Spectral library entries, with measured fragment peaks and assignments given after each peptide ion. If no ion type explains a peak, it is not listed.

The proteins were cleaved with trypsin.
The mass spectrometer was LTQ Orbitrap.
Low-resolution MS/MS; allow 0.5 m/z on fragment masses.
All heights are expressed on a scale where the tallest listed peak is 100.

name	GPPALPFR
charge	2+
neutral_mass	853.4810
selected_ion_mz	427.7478
idx | Product m/z | intensity | label
1 | 155.04 | 13.0 | b2
2 | 252.19 | 6.2 | b3
3 | 323.21 | 7.7 | b4
4 | 350.92 | 29.5 | y6(2+)
5 | 399.17 | 8.6 | y7(2+)
6 | 419.11 | 80.2 | precursor-H2O(2+)
7 | 436.29 | 19.4 | b5
8 | 532.40 | 11.9 | y4
9 | 603.45 | 10.1 | y5
10 | 604.43 | 4.2 | y5+i
11 | 680.41 | 10.6 | b7
12 | 700.42 | 100.0 | y6
Certainty: confident

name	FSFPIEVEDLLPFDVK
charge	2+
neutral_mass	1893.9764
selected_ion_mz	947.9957
idx | Product m/z | intensity | label
1 | 592.43 | 4.9 | b5
2 | 605.49 | 100.0 | y5
3 | 606.48 | 10.3 | y5+i
4 | 718.51 | 17.9 | y6
5 | 757.67 | 27.2 | y13(2+)
6 | 802.58 | 7.8 | b7-H2O
7 | 830.92 | 13.8 | y14(2+)
8 | 831.64 | 17.9 | y7
9 | 929.53 | 12.7 | y8-NH3
10 | 931.67 | 4.5 | b8-H2O
11 | 1075.72 | 10.2 | y9
12 | 1076.53 | 5.1 | y9+i
13 | 1159.56 | 8.7 | b10-H2O
14 | 1177.47 | 8.8 | b10
15 | 1262.71 | 4.8 | a11
16 | 1272.61 | 47.2 | b11-H2O
17 | 1273.69 | 17.9 | b11-H2O+i
18 | 1290.53 | 30.3 | b11
19 | 1291.53 | 6.5 | b11+i
20 | 1303.69 | 10.3 | y11
21 | 1416.67 | 6.0 | y12
22 | 1513.93 | 25.3 | y13
Certainty: confident